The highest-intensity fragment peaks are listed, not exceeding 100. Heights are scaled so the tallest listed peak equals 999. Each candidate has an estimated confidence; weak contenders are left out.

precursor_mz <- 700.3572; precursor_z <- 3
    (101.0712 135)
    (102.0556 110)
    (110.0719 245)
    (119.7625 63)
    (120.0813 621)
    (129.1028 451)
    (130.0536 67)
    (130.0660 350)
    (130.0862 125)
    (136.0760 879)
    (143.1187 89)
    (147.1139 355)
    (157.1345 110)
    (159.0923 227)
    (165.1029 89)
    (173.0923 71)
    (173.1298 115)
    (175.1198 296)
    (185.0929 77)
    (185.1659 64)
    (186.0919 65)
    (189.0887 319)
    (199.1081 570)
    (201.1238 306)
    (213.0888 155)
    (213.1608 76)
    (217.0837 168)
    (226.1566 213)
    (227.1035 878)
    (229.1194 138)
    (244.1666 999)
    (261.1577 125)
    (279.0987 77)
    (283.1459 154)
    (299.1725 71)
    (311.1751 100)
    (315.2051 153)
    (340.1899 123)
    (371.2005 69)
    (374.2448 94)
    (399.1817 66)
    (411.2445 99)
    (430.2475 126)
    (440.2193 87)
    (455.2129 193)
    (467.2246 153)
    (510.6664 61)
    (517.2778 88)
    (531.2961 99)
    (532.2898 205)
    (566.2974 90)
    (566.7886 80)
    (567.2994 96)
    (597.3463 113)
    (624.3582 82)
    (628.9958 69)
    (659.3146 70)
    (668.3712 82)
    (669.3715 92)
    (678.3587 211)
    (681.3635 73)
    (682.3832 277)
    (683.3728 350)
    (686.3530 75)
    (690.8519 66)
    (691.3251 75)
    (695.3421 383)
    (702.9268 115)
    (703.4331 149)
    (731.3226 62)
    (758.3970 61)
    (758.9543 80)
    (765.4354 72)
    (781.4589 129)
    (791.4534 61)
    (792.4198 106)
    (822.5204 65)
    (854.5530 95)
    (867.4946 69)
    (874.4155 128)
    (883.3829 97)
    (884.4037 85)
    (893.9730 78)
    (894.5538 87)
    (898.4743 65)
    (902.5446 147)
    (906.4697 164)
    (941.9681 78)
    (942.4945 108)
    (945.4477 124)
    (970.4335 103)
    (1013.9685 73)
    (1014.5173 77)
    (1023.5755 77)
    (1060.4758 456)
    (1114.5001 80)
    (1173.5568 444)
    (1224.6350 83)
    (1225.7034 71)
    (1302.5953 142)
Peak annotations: 147.1139 [y1+], 597.3463 [y5+], 299.1725 [y5++], 668.3712 [y6+], 781.4589 [y7+], 894.5538 [y8+], 1023.5755 [y9+], 1224.6350 [y11+], 686.3530 [y12++], 792.4198 [y14++], 941.9681 [y17++], 217.0837 [b2+], 129.1028 [y1-H2O+], 130.0862 [y1-NH3+], 130.0660 [y2-NH3++], 189.0887 [a2+], 102.0556 [E immonium], 110.0719 [H immonium]
Sequences that fit:
1) SEPDSVLM(+15.99)NSEILAHAIEK, 90%
Mods: oxidation on M8
Error: +11.7 ppm
Intensity explained: 18%
Backbone bonds with an ion: 10 of 18
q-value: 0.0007
Source protein: Isoleucine--tRNA ligase, mitochondrial (ISM1, P48526)
Protein positions: 532-550
Stretches of unproven order: S1-E2, P3-S5, V6-L7, N9-S10, H15-E18

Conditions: Taxon: Saccharomyces cerevisiae. The proteins underwent trypsin digestion. Fragmentation mode: HCD.